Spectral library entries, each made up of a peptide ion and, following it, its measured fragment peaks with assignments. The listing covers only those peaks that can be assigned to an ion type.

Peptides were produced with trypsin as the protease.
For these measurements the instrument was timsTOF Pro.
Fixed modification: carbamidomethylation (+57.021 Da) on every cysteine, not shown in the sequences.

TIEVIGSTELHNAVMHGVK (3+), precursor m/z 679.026
1820.9290,"999" = y17;
796.9135,"479" = y15++;
1691.8881,"433" = y16;
344.1816,"291" = b3;
855.4518,"287" = y8;
992.5043,"234" = y9;
1422.7107,"224" = y13;
1461.7179,"196" = y14-H2O;
440.2614,"172" = y4;
670.3708,"160" = y6;
1574.8052,"141" = y15-H2O;
1479.7347,"103" = y14;
741.4088,"90" = y7;
1105.5908,"73" = y10;
553.2992,"66" = y10++;
303.2006,"61" = y3;
702.8552,"57" = y13-H2O++
Confidence in the match: 0.99

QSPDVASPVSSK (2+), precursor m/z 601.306
986.5109,"999" = y10;
517.2961,"802" = y5;
675.3637,"752" = y7;
604.3281,"643" = y6;
889.4588,"424" = y9;
774.4313,"380" = y8;
592.2982,"286" = precursor-H2O++;
321.1737,"210" = y3;
667.2999,"167" = b7-H2O;
411.1498,"123" = b4-NH3;
410.1662,"105" = b4-H2O;
312.1530,"101" = internal PDV;
509.2362,"98" = b5-H2O;
1073.5394,"89" = y11;
371.1919,"85" = internal SPVS;
284.1582,"81" = internal SPV;
657.3542,"69" = y7-H2O;
527.2416,"59" = b5;
266.1485,"55" = internal SPV-H2O;
213.0860,"50" = internal PD;
567.2766,"49" = internal PDVASP;
580.2721,"37" = b6-H2O;
420.2433,"35" = y4;
470.2250,"34" = internal PDVAS;
383.1886,"33" = internal PDVA;
300.1176,"28" = internal SPD;
373.1693,"28" = internal DVAS;
871.4472,"27" = y9-H2O;
216.0954,"21" = b2
Confidence in the match: 0.99